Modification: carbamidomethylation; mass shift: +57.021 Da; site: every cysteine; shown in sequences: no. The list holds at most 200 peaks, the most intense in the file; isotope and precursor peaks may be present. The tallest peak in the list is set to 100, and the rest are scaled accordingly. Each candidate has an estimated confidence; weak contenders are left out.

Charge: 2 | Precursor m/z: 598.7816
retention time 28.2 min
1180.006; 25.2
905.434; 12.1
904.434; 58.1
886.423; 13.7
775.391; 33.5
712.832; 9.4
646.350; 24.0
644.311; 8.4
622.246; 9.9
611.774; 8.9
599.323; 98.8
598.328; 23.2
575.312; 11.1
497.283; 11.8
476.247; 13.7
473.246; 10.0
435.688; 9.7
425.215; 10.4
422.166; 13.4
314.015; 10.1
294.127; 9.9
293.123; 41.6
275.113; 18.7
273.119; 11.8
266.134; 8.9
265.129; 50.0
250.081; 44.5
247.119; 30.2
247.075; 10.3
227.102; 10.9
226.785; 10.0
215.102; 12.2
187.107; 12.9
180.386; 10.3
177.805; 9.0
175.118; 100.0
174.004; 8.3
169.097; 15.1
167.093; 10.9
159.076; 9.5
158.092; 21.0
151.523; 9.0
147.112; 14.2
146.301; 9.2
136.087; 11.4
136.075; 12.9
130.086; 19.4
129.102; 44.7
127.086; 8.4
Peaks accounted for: 175.118 y1, 476.247 y4, 575.312 y5, 646.350 y6, 775.391 y7, 904.434 y8, 293.123 b2, 422.166 b3, 622.246 b5, 158.092 y1-NH3, 273.119 y2-NH3, 886.423 y8-H2O, 275.113 b2-H2O, 265.129 a2, 169.097 VS-H2O internal, 187.107 VS internal, 215.102 VD internal, 266.134 a2 isotope, 294.127 b2 isotope, 905.434 y8 isotope
Possible peptides:
1) (+26)-EHEEAVSVDR 80%
Precursor neutral mass: 1195.549 Da

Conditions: Species: Homo sapiens. Experimental condition: strain: OCI-AML5; material: cells. Digestion protease: trypsin. Spectra from Q Exactive HF, fragmentation method HCD.